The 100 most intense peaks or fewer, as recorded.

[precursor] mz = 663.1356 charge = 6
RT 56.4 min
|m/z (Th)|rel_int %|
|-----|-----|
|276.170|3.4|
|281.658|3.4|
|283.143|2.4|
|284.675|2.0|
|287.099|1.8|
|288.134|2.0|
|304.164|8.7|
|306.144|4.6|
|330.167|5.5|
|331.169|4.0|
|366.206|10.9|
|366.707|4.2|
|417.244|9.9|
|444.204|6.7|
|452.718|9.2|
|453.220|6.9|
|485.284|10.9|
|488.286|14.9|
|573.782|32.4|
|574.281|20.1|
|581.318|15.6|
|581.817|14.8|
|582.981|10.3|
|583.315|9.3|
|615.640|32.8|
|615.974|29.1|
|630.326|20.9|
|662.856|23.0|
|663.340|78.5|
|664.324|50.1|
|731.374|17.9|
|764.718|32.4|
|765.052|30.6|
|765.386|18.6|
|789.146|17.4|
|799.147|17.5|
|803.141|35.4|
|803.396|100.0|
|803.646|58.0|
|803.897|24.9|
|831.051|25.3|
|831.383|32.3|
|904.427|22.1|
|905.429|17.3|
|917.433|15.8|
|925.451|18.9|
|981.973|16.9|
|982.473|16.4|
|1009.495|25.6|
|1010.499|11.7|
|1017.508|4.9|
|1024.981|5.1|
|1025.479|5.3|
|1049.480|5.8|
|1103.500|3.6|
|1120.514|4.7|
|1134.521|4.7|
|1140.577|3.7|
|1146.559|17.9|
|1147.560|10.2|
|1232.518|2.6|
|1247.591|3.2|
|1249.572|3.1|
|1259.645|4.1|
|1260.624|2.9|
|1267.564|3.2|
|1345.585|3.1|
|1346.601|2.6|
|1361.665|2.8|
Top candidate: FGTEELFKDEATDGGGDNKEGEDSSVIHYDDKAIER
Confidence in the match: highly likely
Modified residues: none
Molecular formula: C168H253N45O67
Calculated monoisotopic mass: 3972.7773 Da
Matched intensity: 29%
Bond coverage: 12 of 35
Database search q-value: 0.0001
Observed mass: 3972.770 Da
Stretches of unproven order: F1-T3, E4-A11, T12-D13, G14-K19, G21-V26, Y29-D30, D31-K32, E35-R36
Fragment assignments: internal GDN = 287.099, b3-H2O = 288.134, y2 = 304.164, b3 = 306.144, y6++ = 366.206, y6++ M+1 = 366.707, y3 = 417.244, y4 = 488.286, y9++ = 573.782, y9++ M+1 = 574.281, y10++ = 630.326, y23+++ = 831.051, y23+++ M+1 = 831.383, y16++ = 917.433, y17++ = 981.973, y17++ M+1 = 982.473, y8 = 1009.495, y8 M+1 = 1010.499, b9-H2O = 1049.480, y9 = 1146.559, y9 M+1 = 1147.560, b11-H2O = 1249.572, y10 = 1259.645, b11 = 1267.564, y25-NH3++ = 1345.585

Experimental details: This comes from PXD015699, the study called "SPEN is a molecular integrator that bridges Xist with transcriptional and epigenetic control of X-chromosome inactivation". Species sampled: Mus musculus. Digest: trypsin. Setup: Q Exactive HF-X, HCD.